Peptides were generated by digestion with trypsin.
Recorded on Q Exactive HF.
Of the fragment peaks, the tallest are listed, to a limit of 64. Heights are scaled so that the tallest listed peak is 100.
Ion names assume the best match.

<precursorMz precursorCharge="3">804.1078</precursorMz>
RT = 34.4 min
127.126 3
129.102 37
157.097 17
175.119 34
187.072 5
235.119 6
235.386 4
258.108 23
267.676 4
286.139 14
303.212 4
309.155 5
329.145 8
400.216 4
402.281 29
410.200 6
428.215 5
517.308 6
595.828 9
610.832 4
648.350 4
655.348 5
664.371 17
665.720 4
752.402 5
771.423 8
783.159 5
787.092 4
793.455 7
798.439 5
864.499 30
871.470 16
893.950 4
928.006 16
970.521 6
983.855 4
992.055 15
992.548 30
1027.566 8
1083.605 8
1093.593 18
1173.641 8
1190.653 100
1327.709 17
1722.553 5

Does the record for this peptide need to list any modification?
No, nothing to report.

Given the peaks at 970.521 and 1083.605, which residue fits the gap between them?
The interval measures 113.084 and matches leucine or isoleucine (L/I), residue mass 113.084.

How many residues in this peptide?
Peptide length = 22 residues.

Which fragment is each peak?
175.119 → y1
303.212 → y2
402.281 → y3
517.308 → y4
664.371 → y5
864.499 → y7
992.548 → y8
1093.593 → y9
1190.653 → y10
595.828 → y10²⁺
1327.709 → y11
771.423 → y13²⁺
871.470 → y15²⁺
928.006 → y16²⁺
992.055 → y17²⁺
1027.566 → y18²⁺
157.097 → b2
286.139 → b3
428.215 → b5
798.439 → b8
970.521 → b10
1083.605 → b11
610.832 → b12²⁺
1173.641 → y10-NH3
655.348 → y11-H2O²⁺
410.200 → b5-H2O
129.102 → a2
400.216 → a5
187.072 → internal GE
235.119 → internal HP
258.108 → internal GEA
329.145 → internal GEAA

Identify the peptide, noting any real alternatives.
VGEAAKLEATLHPTQTVFDVKR
ID confidence: confident, 99%

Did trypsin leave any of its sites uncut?
No cut occurred after K6 and K21, so the count is 2.

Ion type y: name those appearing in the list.
y1, y2, y3, y4, y5, y7, y8, y9, y10, y11, y13, y15, y16, y17 and y18.

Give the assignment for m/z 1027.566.
The peak at m/z 1027.566 is the ion y18²⁺, which here means the last 18 residues (AKLEATLHPTQTVFDVKR), charge 2+.

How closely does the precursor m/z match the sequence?
Error in ppm: 0.0 (calculated m/z 804.1078).